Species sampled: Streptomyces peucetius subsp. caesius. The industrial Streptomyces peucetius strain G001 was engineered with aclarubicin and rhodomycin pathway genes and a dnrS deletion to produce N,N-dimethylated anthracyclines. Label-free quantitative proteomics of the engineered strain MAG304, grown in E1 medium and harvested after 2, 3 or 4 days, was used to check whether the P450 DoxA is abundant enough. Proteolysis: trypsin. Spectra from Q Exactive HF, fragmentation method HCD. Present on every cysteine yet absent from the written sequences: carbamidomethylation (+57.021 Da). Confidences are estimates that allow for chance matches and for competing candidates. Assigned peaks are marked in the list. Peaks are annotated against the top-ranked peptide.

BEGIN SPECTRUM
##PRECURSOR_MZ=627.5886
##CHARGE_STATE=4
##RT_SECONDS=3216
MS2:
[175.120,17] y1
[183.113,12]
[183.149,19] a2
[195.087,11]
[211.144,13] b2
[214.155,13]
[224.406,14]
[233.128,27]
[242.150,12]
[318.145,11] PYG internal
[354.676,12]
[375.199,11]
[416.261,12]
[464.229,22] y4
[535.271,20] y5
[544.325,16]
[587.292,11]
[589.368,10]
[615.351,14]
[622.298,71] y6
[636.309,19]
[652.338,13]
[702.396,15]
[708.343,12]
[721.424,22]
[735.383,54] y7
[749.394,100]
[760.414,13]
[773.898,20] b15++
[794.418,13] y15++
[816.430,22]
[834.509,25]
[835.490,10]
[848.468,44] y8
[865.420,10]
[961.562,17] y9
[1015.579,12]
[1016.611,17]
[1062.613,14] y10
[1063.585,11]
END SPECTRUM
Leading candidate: LPYGPVGHVAYGPHTLLLSATMGR
Posterior probability: 90%
Other possibilities: none found
PTMs: none
Chemical formula: C115H179N31O30S
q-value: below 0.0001
Precursor neutral mass: 2506.325 Da
Stretches of unproven order: L1-P2, Y3-V9, A10-H14, T21-G23